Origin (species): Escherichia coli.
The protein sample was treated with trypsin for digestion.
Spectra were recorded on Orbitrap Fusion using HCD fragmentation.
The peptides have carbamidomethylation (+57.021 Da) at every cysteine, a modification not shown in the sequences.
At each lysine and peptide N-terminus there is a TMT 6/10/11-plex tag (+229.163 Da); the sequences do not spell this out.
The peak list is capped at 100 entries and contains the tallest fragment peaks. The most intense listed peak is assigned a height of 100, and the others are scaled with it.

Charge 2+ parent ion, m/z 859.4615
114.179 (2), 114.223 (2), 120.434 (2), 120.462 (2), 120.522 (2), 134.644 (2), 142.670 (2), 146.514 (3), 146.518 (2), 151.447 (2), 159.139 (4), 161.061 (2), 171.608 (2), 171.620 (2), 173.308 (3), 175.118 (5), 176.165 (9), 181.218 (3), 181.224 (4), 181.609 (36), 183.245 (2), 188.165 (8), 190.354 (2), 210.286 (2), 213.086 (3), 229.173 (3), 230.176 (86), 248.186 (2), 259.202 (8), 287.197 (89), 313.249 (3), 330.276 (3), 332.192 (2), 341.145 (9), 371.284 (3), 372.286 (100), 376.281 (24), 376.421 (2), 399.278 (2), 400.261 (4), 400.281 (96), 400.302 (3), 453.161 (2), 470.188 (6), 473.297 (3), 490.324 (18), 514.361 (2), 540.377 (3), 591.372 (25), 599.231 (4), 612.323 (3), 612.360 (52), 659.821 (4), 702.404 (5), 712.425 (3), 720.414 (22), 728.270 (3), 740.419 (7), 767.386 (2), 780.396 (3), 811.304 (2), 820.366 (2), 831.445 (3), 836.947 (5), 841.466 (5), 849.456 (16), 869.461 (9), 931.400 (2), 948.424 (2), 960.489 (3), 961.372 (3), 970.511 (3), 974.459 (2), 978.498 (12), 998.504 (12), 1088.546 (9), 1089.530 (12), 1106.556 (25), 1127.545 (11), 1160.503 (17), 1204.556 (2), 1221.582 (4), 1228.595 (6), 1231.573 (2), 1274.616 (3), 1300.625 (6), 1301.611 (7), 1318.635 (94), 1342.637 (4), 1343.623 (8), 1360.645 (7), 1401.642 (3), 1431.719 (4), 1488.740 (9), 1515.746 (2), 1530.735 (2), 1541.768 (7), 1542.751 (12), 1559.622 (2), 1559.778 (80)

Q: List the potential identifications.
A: GIPDQEEETNK
Confidence: 99%

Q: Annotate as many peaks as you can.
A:
- a2+, 372.286
- b2+, 400.281
- y9+, 1318.635
- b1+, 287.197
- b4+, 612.360
- y3+, 591.372
- y7+, 1106.556
- y1+, 376.281
- y4+, 720.414
- y2+, 490.324
- y5+, 849.456
- y6+, 978.498
- y7-NH3+, 1089.530
- b7+, 998.504
- b8+, 1127.545
- y7-H2O+, 1088.546
- b6+, 869.461
- int(PDQ), 341.145
- y9-NH3+, 1301.611
- b5+, 740.419
- int(PDQE), 470.188
- y9-H2O+, 1300.625
- b9+, 1228.595
- a6+, 841.466
- y4-H2O+, 702.404
- y10+, 1431.719
- int(PDQEE), 599.231
- y8+, 1221.582
- y9++, 659.821
- b10+, 1342.637
- y2-NH3+, 473.297
- a5+, 712.425
- int(PD), 213.086
- a7+, 970.511
- y5-H2O+, 831.445
- y6-H2O+, 960.489
- y8-NH3+, 1204.556

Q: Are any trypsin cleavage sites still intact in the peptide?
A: No.

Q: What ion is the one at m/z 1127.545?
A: That peak, m/z 1127.545, is b8+: the first 8 residues (GIPDQEEE), charge 1+.